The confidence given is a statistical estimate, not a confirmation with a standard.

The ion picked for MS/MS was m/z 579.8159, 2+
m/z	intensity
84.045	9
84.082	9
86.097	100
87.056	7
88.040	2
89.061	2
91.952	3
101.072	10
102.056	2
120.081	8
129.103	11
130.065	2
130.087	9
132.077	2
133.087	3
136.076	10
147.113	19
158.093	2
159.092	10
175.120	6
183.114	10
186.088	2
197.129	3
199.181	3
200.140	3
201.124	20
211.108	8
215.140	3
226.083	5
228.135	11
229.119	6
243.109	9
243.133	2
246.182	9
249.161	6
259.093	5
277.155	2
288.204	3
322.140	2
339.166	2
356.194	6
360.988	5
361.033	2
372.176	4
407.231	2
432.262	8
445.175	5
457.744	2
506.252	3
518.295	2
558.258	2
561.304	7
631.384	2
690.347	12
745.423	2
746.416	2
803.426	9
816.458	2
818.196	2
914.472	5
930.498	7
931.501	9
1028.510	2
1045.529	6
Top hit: INQLEEWVK, 0.99
Mods: none; Molecular formula: C53H83N13O16; Calculated monoisotopic mass: 1157.6081 Da; Error: +7.9 ppm; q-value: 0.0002; Protein match: Uncharacterized protein (DDB_G0286959, Q54L12)
Peak annotations:
84.045 immonium E-H2O
84.082 immonium K-NH3
86.097 immonium L/I
87.056 immonium N
101.072 immonium Q
102.056 immonium E
129.103 y(1)-H2O
130.087 y(1)-NH3
147.113 y(1)
159.092 immonium W
200.140 a(2)
211.108 b(2)-NH3
215.140 internal LE-CO
228.135 b(2)
243.109 internal NQ
243.133 internal LE
246.182 y(2)
259.093 internal EE
339.166 b(3)-NH3
356.194 b(3)
372.176 internal LEE
432.262 y(3)
445.175 internal EEW
558.258 internal LEEW
561.304 y(4)
690.347 y(5)
803.426 y(6)
914.472 y(7)-NH3
1028.510 y(8)-NH3
1045.529 y(8)

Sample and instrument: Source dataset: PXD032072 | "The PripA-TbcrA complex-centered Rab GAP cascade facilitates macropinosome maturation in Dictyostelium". Species of origin: Dictyostelium discoideum. The proteins were cleaved with trypsin. Precursors were fragmented using HCD; instrument: Q Exactive.